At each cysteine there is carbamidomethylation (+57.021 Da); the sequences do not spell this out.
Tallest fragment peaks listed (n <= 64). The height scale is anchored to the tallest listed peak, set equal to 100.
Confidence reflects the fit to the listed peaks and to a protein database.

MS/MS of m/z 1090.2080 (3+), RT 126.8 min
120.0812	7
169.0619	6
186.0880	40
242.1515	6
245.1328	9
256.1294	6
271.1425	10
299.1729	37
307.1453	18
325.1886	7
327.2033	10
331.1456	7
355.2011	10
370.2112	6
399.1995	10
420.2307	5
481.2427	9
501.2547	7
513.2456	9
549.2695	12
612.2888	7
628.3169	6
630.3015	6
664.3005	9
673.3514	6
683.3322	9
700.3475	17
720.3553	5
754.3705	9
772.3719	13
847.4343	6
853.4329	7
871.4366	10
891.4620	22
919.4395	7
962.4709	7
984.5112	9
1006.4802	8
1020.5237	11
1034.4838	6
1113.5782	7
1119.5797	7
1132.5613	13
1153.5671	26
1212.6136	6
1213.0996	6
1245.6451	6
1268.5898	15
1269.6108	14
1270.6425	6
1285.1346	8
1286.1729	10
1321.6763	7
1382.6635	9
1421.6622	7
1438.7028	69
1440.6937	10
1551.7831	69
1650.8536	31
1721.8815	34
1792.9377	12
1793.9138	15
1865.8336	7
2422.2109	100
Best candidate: GQLMAQAFPTGVGSMAAVLGLDFDKVDEICK
Match confidence: confident, 99%
PTMs: only the fixed ones; Error: +1.3 ppm; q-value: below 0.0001; Residues the ladder does not order: G1-Q2, M4-A5, Q6-A7, P9-S14, G20-L21, K25-V26, C30-K31
Peak annotations:
120.08 F immonium
169.06 b2-NH3
186.09 b2
242.15 internal QL
245.13 internal LM
256.13 internal PTG
271.14 internal AQA
299.17 b3
307.15 y2
331.15 internal MAQ
355.20 internal PTGV
420.23 y3
501.25 b5
549.27 y4
612.29 b6-NH3
664.30 y5
683.33 b7-NH3
700.35 b7
891.46 y7
962.47 y17++
1006.48 y8
1153.57 y9
1268.59 y10
1285.13 y24++
1421.66 y12-NH3
1438.70 y12
1551.78 y13
1650.85 y14
1721.88 y15
1792.94 y16
2422.21 y23

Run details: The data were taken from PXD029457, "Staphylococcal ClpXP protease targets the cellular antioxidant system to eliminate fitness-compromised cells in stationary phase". Sampled organism(s): Staphylococcus aureus. Proteins were cut into peptides with trypsin. Instrument: Orbitrap Fusion Lumos.